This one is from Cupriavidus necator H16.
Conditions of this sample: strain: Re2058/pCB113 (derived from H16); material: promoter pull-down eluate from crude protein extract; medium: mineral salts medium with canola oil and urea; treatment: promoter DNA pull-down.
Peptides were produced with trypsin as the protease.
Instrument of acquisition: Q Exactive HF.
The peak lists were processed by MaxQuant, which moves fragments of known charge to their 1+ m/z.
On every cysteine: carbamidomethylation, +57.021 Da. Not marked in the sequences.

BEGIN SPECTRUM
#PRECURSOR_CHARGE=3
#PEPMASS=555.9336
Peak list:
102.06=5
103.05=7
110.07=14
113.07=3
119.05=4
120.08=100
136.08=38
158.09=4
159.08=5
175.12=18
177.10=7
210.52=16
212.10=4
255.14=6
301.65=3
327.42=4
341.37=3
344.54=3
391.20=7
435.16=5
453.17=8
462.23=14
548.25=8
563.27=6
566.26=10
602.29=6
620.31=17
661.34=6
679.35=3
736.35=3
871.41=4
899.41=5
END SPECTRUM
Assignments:
- a1, 102.06
- Imm-H, 110.07
- Imm-F, 120.08
- Imm-Y, 136.08
- y1-NH3, 158.09
- int(GT), 159.08
- y1, 175.12
- y6-H2O++, 301.65
- y3, 391.20
- b4-H2O, 435.16
- b4, 453.17
- y4, 462.23
- b5-H2O, 548.25
- y5, 563.27
- b5, 566.26
- y6-H2O, 602.29
- y6, 620.31
- b6-H2O, 661.34
- b6, 679.35
- b8, 899.41
Likeliest peptide: EDAHLLYGFGTASER, probability 99%
Mods: none
Chemical formula: C73H108N20O25
Monoisotopic mass: 1664.7794 Da
Precursor mass error: -0.3 ppm
Bonds covered: 9 of 14
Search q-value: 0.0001
Protein: Holliday junction branch migration complex subunit RuvA (ruvA, Q0KEC3)
Species: Cupriavidus necator
Residues the ladder does not order: E1-H4, Y7-G8, S13-E14